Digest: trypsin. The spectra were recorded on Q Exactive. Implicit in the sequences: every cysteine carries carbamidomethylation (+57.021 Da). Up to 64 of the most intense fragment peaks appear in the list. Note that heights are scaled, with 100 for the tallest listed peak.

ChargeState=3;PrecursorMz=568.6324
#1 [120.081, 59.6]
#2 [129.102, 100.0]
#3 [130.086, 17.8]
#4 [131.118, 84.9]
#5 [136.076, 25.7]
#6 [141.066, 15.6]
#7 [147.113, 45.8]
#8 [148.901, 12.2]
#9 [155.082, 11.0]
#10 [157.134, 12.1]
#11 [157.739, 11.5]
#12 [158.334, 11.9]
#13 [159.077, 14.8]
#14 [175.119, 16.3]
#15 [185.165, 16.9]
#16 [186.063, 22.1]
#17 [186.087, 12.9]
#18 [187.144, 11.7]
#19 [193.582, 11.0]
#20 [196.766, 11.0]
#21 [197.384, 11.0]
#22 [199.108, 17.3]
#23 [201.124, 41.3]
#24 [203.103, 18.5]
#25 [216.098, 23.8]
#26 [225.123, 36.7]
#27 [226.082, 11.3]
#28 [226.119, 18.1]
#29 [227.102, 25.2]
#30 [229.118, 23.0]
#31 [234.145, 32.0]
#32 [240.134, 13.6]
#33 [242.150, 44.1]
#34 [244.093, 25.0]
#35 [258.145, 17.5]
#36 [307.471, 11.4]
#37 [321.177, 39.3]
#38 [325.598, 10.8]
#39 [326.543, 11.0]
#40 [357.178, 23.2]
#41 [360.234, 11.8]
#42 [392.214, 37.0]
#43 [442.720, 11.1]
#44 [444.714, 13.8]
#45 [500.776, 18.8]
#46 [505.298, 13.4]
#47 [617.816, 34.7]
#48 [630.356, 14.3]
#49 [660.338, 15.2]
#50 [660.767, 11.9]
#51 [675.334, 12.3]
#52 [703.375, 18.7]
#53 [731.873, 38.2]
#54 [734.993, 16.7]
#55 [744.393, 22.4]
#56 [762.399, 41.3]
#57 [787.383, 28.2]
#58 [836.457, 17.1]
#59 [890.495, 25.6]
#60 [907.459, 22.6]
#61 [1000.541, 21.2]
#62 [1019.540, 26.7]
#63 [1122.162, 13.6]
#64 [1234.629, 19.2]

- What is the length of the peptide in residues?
  15 residues in total.

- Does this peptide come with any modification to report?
  Nope.

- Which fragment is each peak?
  y1 +K: 147.113
y2 +S: 234.145
y3 +S: 321.177
y4 +A: 392.214
y5 +L: 505.298
y7 +EQ: 762.399
y8 +K: 890.495
y9 +E: 1019.540
y11 +SQ: 1234.629
y11^2+: 617.816
y13^2+ +DL: 731.873
b2 +LQ: 242.150
b3 +D: 357.178
y1-18: 129.102
y1-17: 130.086
y7-18: 744.393
y14-17^2+: 787.383
b2-17: 225.123

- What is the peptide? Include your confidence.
  LQDLSQEKEQLASSK [99%]

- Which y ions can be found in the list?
  y1, y2, y3, y4, y5, y7, y8, y9, y11 and y13.

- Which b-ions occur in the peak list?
  b2 and b3.

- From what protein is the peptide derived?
  Diaphanous related formin 1 (A0A8C4I047), residues 469 to 483; it is shared, with other genes numbering 7.